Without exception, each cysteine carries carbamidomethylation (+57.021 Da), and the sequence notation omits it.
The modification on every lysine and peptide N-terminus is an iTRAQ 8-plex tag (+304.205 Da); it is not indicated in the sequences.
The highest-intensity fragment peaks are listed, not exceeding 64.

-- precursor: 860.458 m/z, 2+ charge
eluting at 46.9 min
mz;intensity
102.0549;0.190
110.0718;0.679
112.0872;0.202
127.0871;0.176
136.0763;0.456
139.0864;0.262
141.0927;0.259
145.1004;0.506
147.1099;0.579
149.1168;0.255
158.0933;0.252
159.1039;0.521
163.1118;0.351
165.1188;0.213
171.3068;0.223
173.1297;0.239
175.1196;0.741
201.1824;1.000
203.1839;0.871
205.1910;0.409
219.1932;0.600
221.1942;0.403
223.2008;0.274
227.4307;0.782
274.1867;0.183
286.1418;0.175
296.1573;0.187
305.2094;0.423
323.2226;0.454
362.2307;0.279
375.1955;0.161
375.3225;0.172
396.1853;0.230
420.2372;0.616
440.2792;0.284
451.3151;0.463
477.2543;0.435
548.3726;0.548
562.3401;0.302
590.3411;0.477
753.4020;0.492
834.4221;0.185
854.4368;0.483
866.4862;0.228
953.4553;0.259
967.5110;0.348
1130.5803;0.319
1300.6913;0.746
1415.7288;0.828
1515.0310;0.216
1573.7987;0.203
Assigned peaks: y1 175.1196 | y2 274.1867 | y8 854.4368 | y9 967.5110 | y10 1130.5803 | y12 1300.6913 | b1 420.2372 | b2 477.2543 | b3 590.3411 | b4 753.4020 | b5 866.4862 | y1-17 158.0933 | a3 562.3401 | Imm-R-17 112.0872 | Imm-Y 136.0763 | tag ion 305.2094
Possible peptides:
* N[Deamidated]GLYIFTGSSTVR [99%]
Modified residues: deamidation on N1 | Elemental formula: C70[13C]7H122N19[15N]O24 | Calculated mass: 1718.9146 Da | Intensity explained: 33% | Bond coverage: 7 of 12 | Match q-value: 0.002

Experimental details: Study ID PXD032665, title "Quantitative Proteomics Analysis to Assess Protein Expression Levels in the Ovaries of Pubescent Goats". Organism(s): Capra hircus. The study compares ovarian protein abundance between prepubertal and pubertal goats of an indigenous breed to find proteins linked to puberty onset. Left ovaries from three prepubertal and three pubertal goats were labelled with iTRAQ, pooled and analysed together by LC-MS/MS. Sample conditions: strain: Anhui white goat; material: ovary; itraq mix: prepubertal and pubertal ovaries. Proteins were digested with trypsin. Run on Q Exactive HF.